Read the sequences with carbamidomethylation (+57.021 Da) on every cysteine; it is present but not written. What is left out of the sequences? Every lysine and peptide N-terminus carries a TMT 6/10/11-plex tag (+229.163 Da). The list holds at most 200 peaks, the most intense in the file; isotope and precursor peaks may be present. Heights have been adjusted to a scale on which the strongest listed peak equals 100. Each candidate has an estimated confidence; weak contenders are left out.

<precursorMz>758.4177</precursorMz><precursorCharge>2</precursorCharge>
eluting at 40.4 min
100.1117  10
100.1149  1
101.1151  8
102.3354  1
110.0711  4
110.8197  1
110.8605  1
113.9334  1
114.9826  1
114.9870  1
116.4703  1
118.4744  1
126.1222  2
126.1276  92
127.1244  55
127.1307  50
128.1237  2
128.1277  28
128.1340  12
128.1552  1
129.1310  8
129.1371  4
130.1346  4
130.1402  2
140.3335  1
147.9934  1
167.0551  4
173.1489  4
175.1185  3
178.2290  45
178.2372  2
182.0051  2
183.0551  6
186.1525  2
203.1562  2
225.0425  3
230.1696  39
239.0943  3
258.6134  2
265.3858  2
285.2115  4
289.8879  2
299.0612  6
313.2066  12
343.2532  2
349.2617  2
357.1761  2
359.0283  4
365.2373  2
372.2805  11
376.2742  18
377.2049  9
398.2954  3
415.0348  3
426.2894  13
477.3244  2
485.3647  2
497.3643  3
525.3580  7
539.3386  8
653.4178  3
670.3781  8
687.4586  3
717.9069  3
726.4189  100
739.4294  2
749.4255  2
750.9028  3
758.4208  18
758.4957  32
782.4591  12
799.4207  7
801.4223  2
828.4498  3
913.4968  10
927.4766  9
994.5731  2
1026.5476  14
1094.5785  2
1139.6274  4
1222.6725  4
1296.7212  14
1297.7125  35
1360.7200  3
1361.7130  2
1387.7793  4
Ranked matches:
* M[Oxidation]IVQEMYK - firm
Modifications: oxidation on M1; Formula: C62[13C]8H116N12[15N]2O18S2; Theoretical neutral mass: 1514.8243 Da; Precursor mass error: -2.2 ppm; Bonds covered: 7 of 7; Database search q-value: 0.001; Organism: Rattus norvegicus
Identified fragments: y1 +K at 376.2742, y2 +Y at 539.3386, y3 +M at 670.3781, y4 +E at 799.4207, y5 +Q at 927.4766, y6 +V at 1026.5476, y7 +I at 1139.6274, b1 +M[Oxidation] at 377.2049, b2-CH4SO at 426.2894, b3-CH4SO at 525.3580, b4-CH4SO at 653.4178, b5-CH4SO at 782.4591, b5-H2O at 828.4498, b6-CH4SO at 913.4968, precursor-CH4SO(2+) at 726.4189, precursor(2+) at 758.4208, intact tag at 230.1696, reporter ion at 126.1222, reporter ion at 126.1276, reporter ion at 127.1244, reporter ion at 127.1307, reporter ion at 128.1237, reporter ion at 128.1277, reporter ion at 128.1340, reporter ion at 129.1310, reporter ion at 129.1371, reporter ion at 130.1346, reporter ion at 130.1402

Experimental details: Source species: Rattus norvegicus. Protease: trypsin. Fragment spectra were generated by HCD and measured on Q Exactive.